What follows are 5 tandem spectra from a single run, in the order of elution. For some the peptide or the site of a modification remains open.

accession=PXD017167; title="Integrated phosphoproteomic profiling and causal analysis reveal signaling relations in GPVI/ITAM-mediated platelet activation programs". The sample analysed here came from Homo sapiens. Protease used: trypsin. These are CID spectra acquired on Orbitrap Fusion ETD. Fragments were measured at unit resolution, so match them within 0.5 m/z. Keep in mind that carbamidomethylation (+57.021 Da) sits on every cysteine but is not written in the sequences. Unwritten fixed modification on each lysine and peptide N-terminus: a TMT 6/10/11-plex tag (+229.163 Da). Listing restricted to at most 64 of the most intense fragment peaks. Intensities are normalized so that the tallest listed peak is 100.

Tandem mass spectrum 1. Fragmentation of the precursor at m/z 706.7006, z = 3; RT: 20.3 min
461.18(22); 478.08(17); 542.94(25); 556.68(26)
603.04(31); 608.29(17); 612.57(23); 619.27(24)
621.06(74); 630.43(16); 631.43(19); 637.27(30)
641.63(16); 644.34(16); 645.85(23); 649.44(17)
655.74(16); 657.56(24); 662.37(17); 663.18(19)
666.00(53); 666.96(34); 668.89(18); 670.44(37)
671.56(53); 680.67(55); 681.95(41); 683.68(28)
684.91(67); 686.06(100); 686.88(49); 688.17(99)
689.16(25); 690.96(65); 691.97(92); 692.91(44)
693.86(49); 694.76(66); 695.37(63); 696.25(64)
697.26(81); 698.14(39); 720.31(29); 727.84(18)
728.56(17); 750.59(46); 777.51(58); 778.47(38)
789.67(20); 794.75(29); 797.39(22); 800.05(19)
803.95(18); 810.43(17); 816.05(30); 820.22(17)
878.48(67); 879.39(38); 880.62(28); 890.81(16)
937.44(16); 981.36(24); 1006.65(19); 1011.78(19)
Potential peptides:
1) RGAPAGAGSGTQTGTGTGTGAR: near certain
Modified residues: only the fixed ones; Precursor mass error: +1.1 ppm; Protein's organism: Homo sapiens; Measured neutral mass: 2117.080 Da
Peak assignments: 621.06 b12^2; 878.48 y10; 777.51 y9; 671.56 b13^2; 750.59 b15^2; 778.47 y9 iso1; 879.39 y10 iso1; 720.31 y8; 619.27 y7; 461.18 y5; 1006.65 y11; 1011.78 b10; 810.43 b7; 478.08 b9^2

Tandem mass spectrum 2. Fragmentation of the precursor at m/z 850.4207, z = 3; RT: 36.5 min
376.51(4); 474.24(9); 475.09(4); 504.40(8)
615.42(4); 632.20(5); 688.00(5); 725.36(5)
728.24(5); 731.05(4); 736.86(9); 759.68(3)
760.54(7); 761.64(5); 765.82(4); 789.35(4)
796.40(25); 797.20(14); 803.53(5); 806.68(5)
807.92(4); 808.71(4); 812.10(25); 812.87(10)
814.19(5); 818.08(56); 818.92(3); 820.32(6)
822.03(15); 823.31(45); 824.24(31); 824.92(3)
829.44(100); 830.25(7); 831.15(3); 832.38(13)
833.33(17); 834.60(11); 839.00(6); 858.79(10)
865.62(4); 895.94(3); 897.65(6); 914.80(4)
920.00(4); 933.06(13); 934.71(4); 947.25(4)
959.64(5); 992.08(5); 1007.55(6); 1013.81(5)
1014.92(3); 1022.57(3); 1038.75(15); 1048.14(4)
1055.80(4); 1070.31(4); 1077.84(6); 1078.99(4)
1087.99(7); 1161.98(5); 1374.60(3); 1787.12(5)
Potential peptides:
1) EDSARVY[Phospho]ENVGLM[Oxidation]QQQK: very likely
Modified residues: phosphorylation on Y7 and oxidation on M13; Precursor mass error: +0.2 ppm; Protein's organism: Homo sapiens; Measured neutral mass: 2548.240 Da
Peak assignments: 823.31 y11-18^2 or y11-17^2; 1038.75 y15^2; 822.03 b12^2; 832.38 y11^2; 474.24 b2; 736.86 b10^2; 504.40 y2; 760.54 y4; 1077.84 y7; 1078.99 y7 iso1; 376.51 y1

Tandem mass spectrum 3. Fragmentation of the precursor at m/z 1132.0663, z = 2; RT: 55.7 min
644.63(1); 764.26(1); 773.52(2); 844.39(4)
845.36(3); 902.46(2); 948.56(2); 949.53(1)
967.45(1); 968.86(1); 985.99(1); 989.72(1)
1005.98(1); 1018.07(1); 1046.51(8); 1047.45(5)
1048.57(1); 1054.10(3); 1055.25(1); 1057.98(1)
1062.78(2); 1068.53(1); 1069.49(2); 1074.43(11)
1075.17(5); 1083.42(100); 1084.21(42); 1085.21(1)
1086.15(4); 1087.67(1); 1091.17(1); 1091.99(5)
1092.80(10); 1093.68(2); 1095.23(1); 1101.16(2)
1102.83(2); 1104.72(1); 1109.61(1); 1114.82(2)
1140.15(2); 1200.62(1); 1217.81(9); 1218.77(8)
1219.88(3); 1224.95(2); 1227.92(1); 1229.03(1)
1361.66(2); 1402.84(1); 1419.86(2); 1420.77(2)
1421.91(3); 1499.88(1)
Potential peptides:
1) GKEESLDSDLY[Phospho]AELR: very likely
Modified residues: phosphorylation on Y11; Precursor mass error: -0.3 ppm; Protein's organism: Homo sapiens; Measured neutral mass: 2262.118 Da
Peak assignments: 1074.43 a6; 1217.81 b7; 1046.51 y8; 1218.77 b7 iso1; 1047.45 y8 iso1; 844.39 y6; 845.36 y6 iso1; 1419.86 b9; 902.46 b4; 1420.77 b9 iso1

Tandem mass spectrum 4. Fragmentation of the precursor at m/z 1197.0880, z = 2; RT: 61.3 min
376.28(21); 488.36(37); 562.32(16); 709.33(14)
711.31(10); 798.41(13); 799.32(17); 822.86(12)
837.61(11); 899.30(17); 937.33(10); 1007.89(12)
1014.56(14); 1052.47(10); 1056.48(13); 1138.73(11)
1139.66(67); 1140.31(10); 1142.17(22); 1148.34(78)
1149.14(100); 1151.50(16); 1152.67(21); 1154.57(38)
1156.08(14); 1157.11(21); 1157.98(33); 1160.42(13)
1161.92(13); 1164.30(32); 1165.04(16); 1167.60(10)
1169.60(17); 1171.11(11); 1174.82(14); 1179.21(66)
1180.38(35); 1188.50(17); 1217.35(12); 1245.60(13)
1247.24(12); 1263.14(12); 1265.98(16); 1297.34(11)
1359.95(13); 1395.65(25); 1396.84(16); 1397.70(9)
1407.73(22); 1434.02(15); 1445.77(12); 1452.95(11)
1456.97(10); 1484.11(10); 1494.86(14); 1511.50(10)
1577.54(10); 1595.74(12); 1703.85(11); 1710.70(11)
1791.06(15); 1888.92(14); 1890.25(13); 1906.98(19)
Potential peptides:
1) EEPVNTVY[Phospho]SEVQFADK: toss-up
2) EEPVNTVYS[Phospho]EVQFADK: toss-up
Protein's organism: Homo sapiens; Measured neutral mass: 2392.161 Da
Peak assignments, taking the likeliest candidate: 488.36 b2; 1395.65 y9; 1152.67 y8; 376.28 y1; 562.32 y3; 1396.84 y9 iso1; 709.33 y4; 1494.86 y10; 1888.92 y14-17; 798.41 b5; 1595.74 y11; 837.61 y5

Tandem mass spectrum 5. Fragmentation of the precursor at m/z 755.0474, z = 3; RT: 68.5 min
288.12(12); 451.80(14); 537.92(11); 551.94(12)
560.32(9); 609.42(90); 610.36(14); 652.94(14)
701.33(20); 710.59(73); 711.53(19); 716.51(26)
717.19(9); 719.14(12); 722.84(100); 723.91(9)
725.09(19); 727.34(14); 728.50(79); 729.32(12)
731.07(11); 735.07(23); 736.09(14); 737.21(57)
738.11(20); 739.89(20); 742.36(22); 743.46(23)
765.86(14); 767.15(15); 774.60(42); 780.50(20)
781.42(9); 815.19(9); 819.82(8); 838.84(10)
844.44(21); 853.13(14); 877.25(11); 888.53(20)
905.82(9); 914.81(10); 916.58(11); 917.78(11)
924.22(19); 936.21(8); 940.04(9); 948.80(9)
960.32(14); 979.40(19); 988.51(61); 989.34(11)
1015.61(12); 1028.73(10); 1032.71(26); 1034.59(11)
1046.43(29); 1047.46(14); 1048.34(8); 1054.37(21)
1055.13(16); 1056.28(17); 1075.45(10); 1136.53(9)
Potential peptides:
1) GKEESLDSDLY[Phospho]AELR: near certain
Modified residues: phosphorylation on Y11; Precursor mass error: +0.8 ppm; Protein's organism: Homo sapiens; Measured neutral mass: 2262.120 Da
Peak assignments: 609.42 b7^2; 710.59 b9^2; 988.51 b13^2; 1046.43 y8; 844.44 y6; 888.53 b11^2; 924.22 b12^2; 767.15 b10^2; 1047.46 y8 iso1; 652.94 b8^2; 451.80 b4^2; 288.12 y2; 551.94 b6^2